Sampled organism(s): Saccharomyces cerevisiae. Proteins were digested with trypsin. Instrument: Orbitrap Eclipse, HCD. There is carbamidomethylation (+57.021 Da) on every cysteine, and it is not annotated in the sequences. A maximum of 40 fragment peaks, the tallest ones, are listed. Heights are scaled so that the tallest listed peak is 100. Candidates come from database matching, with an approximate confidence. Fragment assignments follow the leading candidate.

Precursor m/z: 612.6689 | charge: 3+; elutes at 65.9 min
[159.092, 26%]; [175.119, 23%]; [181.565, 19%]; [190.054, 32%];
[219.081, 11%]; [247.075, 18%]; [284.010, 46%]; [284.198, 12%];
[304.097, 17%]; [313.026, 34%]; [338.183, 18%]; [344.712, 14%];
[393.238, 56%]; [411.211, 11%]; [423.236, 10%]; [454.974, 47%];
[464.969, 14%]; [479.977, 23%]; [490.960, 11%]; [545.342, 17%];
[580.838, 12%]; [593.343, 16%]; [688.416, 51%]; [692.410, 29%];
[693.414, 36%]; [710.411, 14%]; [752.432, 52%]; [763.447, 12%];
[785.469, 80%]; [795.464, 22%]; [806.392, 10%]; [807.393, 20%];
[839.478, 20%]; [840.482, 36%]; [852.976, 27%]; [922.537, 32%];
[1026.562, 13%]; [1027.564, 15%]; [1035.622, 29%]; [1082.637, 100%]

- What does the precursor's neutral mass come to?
  1834.985 Da, from (m/z − 1.00728) × 3.

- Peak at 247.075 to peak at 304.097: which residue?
  Delta = 57.022; match: glycine (G) (residue mass 57.021).

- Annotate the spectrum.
  1082.637 [y9] | 785.469 [y6] | 393.238 [y6++] | 688.416 [y5] | 852.976 [y15++] | 175.119 [y1] | 795.464 [y14++] | 247.075 [b2] | 338.183 [int. ISH] | 304.097 [b3] | 344.712 [y5++] | 710.411 [y12++] | 284.198 [int. GII] | 219.081 [a2]

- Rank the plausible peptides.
  MDGIISHPSIPPFVK[Acetyl]R - firm, 99%